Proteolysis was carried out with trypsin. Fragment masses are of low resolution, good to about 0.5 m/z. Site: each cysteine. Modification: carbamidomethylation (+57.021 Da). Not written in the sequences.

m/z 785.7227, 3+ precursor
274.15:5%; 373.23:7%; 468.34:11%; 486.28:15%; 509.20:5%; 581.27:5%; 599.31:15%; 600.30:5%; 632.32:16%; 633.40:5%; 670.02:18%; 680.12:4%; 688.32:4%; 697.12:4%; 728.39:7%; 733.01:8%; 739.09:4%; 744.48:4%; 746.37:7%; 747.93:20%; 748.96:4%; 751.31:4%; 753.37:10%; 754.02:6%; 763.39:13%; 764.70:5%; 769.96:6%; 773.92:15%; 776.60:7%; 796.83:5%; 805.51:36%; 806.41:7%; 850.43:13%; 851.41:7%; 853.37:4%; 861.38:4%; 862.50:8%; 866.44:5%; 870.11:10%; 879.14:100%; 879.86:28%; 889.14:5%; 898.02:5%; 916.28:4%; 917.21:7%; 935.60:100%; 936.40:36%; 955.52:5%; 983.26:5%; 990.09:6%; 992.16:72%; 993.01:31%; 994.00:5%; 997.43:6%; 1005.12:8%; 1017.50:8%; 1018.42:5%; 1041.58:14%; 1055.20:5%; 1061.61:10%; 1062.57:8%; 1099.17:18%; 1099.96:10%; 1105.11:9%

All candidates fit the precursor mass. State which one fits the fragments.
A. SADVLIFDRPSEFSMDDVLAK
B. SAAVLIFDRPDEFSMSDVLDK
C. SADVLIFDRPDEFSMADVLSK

The answer is C. Count the b and y ions that match: 18 for A, 4 for B and 29 for C.

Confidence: 0.99
Peaks accounted for:
274.15: b3
373.23: b4
468.34: b5-H2O
486.28: b5
599.31: b6
600.30: b6 13C
632.32: y6
633.40: y6 13C
670.02: y12^2+
728.39: b7-H2O
733.01: y19^3+
747.93: y13^2+
753.37: b13^2+
763.39: y7
805.51: y14^2+
850.43: y8
851.41: y8 13C
861.38: b8
862.50: b15^2+
870.11: y15-H2O^2+
879.14: y15^2+
898.02: b16^2+
935.60: y16^2+
955.52: b17^2+
992.16: y17^2+
997.43: y9
1005.12: b18^2+
1017.50: b9
1018.42: b9 13C
1041.58: y18^2+
1061.61: b19^2+
1099.17: y19^2+
1105.11: b20^2+